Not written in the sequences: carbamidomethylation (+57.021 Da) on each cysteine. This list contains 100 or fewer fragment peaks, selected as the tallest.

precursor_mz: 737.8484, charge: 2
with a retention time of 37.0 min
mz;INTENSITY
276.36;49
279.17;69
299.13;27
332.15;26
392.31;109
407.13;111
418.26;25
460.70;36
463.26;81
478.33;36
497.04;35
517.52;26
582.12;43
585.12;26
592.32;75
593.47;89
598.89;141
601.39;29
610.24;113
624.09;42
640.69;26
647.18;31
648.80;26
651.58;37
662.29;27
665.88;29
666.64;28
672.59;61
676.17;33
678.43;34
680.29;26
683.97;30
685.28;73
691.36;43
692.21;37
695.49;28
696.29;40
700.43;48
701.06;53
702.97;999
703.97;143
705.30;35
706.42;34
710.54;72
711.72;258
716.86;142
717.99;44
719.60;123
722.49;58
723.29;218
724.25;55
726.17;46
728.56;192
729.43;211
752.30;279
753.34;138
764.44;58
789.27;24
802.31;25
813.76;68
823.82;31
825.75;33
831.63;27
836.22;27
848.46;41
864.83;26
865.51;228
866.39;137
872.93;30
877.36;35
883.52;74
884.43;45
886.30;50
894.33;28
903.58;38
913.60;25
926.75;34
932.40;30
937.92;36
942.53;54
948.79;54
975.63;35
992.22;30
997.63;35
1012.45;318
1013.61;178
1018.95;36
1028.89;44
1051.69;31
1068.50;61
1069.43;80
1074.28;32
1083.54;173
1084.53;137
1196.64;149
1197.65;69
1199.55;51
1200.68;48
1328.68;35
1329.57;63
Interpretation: MFLAFLCNAMEK (confidence 0.99)
Mods: only the fixed ones | Calculated monoisotopic mass: 1473.6819 Da | Matched intensity: 40% | Cleavages seen: 10 of 11 | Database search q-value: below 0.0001 | Precursor neutral mass: 1473.682 Da | Residues the ladder does not order: M1-F2
Annotation: 279.17 (b_2); 392.31 (b_3); 407.13 (y_3); 463.26 (b_4); 478.33 (y_4); 598.89 (y_10^2+); 610.24 (b_5); 723.29 (b_6); 724.25 (b_6 13C); 752.30 (y_6); 753.34 (y_6 13C); 865.51 (y_7); 866.39 (y_7 13C); 883.52 (b_7); 884.43 (b_7 13C); 997.63 (b_8); 1012.45 (y_8); 1013.61 (y_8 13C); 1068.50 (b_9); 1083.54 (y_9); 1084.53 (y_9 13C); 1196.64 (y_10); 1197.65 (y_10 13C); 1199.55 (b_10); 1200.68 (b_10 13C); 1328.68 (b_11)

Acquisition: This one is from Eubacterium limosum. Experimental condition: strain: ATCC 8486; material: cells; medium: defined medium with 50 mM proline betaine; treatment: growth substrate proline betaine. The protease here was trypsin. The experiment used Orbitrap Fusion as its mass spectrometer. MS2 resolution: low (0.5 m/z tolerance).